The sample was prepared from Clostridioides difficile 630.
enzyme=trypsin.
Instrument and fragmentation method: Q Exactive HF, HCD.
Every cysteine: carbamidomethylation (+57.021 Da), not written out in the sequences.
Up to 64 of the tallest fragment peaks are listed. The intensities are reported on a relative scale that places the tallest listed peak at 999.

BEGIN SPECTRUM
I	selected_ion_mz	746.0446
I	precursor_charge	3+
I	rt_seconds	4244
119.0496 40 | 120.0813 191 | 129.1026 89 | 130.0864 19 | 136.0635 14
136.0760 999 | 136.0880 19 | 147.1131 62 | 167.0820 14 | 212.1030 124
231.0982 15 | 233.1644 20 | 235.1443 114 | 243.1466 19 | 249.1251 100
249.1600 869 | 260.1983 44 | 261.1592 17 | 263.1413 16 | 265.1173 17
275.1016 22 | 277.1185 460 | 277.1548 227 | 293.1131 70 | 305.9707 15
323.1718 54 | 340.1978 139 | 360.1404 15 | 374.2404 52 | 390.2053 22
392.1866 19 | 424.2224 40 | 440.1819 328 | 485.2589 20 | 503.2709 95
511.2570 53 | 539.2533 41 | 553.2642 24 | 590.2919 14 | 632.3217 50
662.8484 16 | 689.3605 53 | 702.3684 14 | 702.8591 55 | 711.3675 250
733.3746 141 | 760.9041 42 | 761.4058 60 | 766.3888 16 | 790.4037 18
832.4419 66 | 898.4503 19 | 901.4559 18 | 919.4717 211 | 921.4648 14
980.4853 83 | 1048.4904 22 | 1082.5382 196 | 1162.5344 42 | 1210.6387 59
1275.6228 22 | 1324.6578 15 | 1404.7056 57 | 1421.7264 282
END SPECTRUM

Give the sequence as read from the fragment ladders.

The precursor at m/z 746.0446, charge 3+, has a neutral mass of 2235.112 Da.

The y ions, taken from the C-terminus, build up from water plus a proton (19.018):
y1 147.1131: +128.0953 = K
y2 260.1983: +113.0852 = L/I
y3 374.2404: +114.0421 = N
y5 632.3217: +258.0813 = a gap consistent with E + E
y6 733.3746: +101.0529 = T
y7 832.4419: +99.0673 = V
y8 919.4717: +87.0298 = S
y9 1082.5382: +163.0665 = Y
y10 1210.6387: +128.1005 = K
y12 1421.7264: +211.0877 = maybe N + P; order not shown
Delta mass, final y ion to intact peptide (MH+): 814.39 = a gap, not read here

b ladder, starting at 1.007 for a proton, read from the N-terminus:
b2 277.1548: +276.1475 = maybe L/I + Y; order not shown
b3 424.2224: +147.0676 = F
b4 553.2642: +129.0418 = E

From b 553.2642, y 1421.7264 and the neutral mass: 262.14 = maybe V + Y; order not shown

Reading, N- to C-terminus: {276.1475}FE{262.14}{211.0877}KYSVT{258.0813}NLK (unresolved stretches are given as masses). Read L as L or I.

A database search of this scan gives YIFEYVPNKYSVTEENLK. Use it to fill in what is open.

Gap 276.1475 -> YI (276.147)
Gap 262.14 -> YV (262.132)
Gap 211.0877 -> PN (211.096)
Gap 258.0813 -> EE (258.085)
The peptide's calculated mass is 2235.110 Da.

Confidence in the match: secure
Ion assignments:
- 136.08: Y immonium
- 249.16: a_2
- 277.12: internal-FE
- 440.18: internal-FEY
- 1421.73: y_12
- 711.37: y_12^2
- 277.15: b_2
- 919.47: y_8
- 1082.54: y_9
- 120.08: F immonium
- 733.37: y_6
- 340.20: internal-PNK
- 212.10: internal-PN
- 235.14: internal-YV-CO
- 249.13: internal-FE-CO
- 129.10: y_1-H2O
- 980.49: y_16^2
- 293.11: internal-EY
- 832.44: y_7
- 147.11: y_1
- 761.41: y_13^2 iso1
- 1210.64: y_10
- 1404.71: b_11
- 702.86: b_11^2
- 689.36: internal-PNKYSV
- 374.24: y_3
- 632.32: y_5
- 260.20: y_2
- 760.90: y_13^2
- 539.25: internal-FEYV
- 424.22: b_3
- 553.26: b_4
- 390.21: internal-IFE
- 275.10: internal-EY-H2O
- 233.16: internal-IF-CO
- 130.09: y_1-NH3
- 243.15: internal-NK
- 898.45: y_15-NH3^2
- 901.46: y_8-H2O
- 261.16: internal-IF
- 265.12: internal-EY-CO
- 662.85: y_11^2
- 263.14: internal-YV
- 1324.66: y_11
- 231.10: internal-TE
- 360.14: internal-TEE
- 702.37: y_12-H2O^2
- 590.29: internal-PNKYS